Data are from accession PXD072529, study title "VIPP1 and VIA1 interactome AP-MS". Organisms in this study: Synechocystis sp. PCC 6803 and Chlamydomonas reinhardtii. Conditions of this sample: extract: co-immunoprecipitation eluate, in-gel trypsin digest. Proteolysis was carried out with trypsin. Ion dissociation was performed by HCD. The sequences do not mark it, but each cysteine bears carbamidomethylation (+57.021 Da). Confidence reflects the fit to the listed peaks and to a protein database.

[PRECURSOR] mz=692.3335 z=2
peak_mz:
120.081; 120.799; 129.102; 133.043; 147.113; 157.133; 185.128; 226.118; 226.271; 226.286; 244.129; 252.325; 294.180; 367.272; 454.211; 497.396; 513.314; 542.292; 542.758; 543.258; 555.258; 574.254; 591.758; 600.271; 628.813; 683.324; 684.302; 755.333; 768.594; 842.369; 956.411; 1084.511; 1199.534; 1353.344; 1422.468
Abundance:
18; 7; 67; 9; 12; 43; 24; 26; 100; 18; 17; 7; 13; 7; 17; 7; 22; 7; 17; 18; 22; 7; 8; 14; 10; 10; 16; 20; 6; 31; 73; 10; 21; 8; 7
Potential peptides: {"ALDKNSAETCFK": 0.99}
Mods: only the fixed ones
Molecular formula: C58H94N16O21S
Calculated mass: 1382.6500 Da
Error: +1.8 ppm
Intensity explained: 68%
Bond coverage: 10 of 11
Precursor neutral mass: 1382.652 Da
Order taken from the database: A1-L2
Assigned peaks: Imm-F 120.081, y1-H2O 129.102, Imm-C(cam) 133.043, y1 147.113, a2 157.133, b2 185.128, DK internal 244.129, y2 294.180, y3 454.211, b5 542.292, y9²⁺ 542.758, y9²⁺+i 543.258, y4 555.258, y10-NH3²⁺ 591.758, y10²⁺ 600.271, p-H2O²⁺ 683.324, y5 684.302, y6 755.333, y7 842.369, y8 956.411, y9 1084.511, y10 1199.534